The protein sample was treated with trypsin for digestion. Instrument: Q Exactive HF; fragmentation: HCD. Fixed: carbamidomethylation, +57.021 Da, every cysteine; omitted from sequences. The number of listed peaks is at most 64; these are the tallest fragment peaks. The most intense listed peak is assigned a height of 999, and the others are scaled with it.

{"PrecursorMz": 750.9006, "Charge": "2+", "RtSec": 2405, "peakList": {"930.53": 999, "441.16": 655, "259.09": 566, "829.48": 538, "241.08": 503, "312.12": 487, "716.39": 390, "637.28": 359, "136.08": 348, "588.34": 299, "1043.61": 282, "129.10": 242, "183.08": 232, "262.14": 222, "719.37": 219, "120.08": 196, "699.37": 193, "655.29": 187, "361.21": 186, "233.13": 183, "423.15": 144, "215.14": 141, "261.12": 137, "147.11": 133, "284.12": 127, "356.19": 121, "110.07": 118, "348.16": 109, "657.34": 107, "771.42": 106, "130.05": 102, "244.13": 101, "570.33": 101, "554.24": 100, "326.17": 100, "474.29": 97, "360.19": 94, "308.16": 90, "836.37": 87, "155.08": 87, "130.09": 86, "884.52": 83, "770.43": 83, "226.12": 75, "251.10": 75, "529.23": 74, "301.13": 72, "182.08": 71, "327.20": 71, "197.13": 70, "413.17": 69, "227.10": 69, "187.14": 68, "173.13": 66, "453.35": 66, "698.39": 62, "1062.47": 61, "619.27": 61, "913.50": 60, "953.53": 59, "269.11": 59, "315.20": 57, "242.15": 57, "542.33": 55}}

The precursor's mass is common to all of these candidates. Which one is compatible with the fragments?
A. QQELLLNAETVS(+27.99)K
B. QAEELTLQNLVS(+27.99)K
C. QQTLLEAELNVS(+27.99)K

Answer: B

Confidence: strong, 90%
Ion assignments: 129.10 y1-H2O, 130.09 y1-NH3, 147.11 y1, 183.08 b2-NH3, 187.14 internal LT-CO, 197.13 internal LT-H2O, 215.14 internal LT, 241.08 internal EE-H2O, 242.15 internal LQ, 244.13 y2-H2O, 259.09 internal EE, 262.14 y2, 312.12 b3-NH3, 327.20 internal NLV, 356.19 internal LQN, 361.21 y3, 441.16 b4-NH3, 474.29 y4, 554.24 b5-NH3, 570.33 y5-H2O, 588.34 y5, 655.29 b6-NH3, 698.39 y6-H2O, 699.37 y6-NH3, 716.39 y6, 829.48 y7, 913.50 y8-NH3, 930.53 y8, 1043.61 y9